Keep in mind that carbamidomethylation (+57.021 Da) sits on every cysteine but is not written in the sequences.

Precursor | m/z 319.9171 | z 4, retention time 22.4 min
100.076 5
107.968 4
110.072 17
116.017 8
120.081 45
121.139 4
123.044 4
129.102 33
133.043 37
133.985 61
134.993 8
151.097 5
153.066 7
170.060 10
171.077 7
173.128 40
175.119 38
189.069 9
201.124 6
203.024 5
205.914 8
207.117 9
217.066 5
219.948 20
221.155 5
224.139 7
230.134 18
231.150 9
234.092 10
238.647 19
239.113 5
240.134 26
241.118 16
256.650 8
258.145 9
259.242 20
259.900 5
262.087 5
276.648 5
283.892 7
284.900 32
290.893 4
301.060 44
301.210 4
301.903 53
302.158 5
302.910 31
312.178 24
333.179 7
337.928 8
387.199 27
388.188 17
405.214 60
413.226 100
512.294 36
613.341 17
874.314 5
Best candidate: KEFVCTVTHR
ID confidence: 99%
PTMs: only the fixed ones; Molecular formula: C55H89N17O16S; Mass error: -0.1 ppm; Intensity explained: 53%; Backbone bonds with an ion: 7 of 9; Protein: Immunoglobulin heavy constant mu (Ighm, P01872); Protein positions: 300-309; Protein's organism: Mus musculus; Neutral mass: 1275.639 Da; Order not fixed by the main ion series: K1-E2, V4-C5
Peak labels: y1 (175.119); y2 (312.178); y3 (413.226); y3²⁺ (207.117); y4 (512.294); y4²⁺ (256.650); y5 (613.341); b2 (258.145); b3 (405.214); b2-H2O (240.134); b2-NH3 (241.118); b3-H2O (387.199); b3-NH3 (388.188); int. TV-CO (173.128); int. TV (201.124); int. CT-CO (234.092); int. TH (239.113); int. CT (262.087); Imm-H (110.072); Imm-F (120.081); Imm-C(cam) (133.043)

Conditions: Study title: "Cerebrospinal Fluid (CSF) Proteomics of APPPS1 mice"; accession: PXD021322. Organism of origin: Mus musculus. Digestion of the proteins employed trypsin. These are HCD spectra acquired on Q Exactive.